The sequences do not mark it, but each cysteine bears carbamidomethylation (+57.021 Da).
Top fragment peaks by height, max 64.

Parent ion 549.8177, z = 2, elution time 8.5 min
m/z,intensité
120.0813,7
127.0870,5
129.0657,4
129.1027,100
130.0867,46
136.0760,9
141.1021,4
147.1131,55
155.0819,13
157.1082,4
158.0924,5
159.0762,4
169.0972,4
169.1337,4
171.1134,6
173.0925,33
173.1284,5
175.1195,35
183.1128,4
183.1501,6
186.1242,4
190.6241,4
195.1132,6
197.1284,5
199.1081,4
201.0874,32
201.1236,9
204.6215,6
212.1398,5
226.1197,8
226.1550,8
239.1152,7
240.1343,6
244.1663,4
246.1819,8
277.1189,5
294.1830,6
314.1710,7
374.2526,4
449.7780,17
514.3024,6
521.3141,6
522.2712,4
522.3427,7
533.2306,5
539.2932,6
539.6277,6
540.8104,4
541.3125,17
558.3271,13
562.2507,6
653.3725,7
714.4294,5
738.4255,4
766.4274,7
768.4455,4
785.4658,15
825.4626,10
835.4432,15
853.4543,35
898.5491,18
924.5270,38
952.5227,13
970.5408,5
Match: AELQGLAAVAR
P(correct): 0.90
PTMs: none | Share of listed intensity explained: 24% | Cleavages seen: 4 of 10 | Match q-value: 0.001 | Protein: Isoform 7 of Nephrocystin-3 (NPHP3, Q7Z494-7) | Measured neutral mass: 1097.621 Da
Identified fragments: y1 = 175.1195, y8 = 785.4658, y9 = 898.5491, y9²⁺ = 449.7780, y10²⁺ = 514.3024, b2 = 201.0874, b3 = 314.1710, y1-H2O = 157.1082, y1-NH3 = 158.0924, y8-NH3 = 768.4455, a2 = 173.0925, prec-H2O²⁺ = 540.8104

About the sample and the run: Taxonomy: Homo sapiens. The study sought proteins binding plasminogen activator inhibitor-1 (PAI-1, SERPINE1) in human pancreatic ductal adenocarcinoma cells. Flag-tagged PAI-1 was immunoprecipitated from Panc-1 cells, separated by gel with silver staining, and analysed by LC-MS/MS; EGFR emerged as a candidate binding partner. Proteins were proteolysed with trypsin. Tandem mass spectra were obtained on Q Exactive Plus by means of HCD fragmentation.